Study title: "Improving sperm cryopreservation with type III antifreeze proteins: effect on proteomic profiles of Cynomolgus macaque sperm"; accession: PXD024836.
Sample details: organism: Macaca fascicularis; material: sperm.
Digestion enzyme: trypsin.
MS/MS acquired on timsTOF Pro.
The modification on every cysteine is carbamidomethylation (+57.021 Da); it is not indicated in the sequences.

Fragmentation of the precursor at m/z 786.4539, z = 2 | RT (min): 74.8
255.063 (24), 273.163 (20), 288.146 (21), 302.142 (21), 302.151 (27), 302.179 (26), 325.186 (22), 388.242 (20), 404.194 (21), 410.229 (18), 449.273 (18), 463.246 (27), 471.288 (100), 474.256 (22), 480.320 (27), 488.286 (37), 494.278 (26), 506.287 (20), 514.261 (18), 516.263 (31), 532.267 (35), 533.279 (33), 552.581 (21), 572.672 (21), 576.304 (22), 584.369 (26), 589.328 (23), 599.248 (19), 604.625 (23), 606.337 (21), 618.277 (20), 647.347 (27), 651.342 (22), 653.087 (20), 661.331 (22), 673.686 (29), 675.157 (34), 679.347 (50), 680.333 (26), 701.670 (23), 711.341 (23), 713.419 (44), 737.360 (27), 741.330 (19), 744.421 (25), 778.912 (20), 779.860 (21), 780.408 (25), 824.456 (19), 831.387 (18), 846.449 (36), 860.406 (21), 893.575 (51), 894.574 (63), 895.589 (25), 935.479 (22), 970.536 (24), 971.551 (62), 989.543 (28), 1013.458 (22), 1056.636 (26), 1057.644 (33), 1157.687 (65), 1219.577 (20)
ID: FPGITYPVLIPNLK 90%
PTMs: none
Intensity explained: 26%
Bond coverage: 6 of 13
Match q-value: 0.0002
Measured neutral mass: 1570.893 Da
Labelled peaks: 302.151 b3 | 325.186 int(IPN) | 471.288 y4 | 584.369 y5 | 651.342 a6 | 661.331 b6-H2O | 679.347 b6 | 893.575 y8 | 970.536 b9-H2O | 1056.636 y9 | 1057.644 y9 13C | 1157.687 y10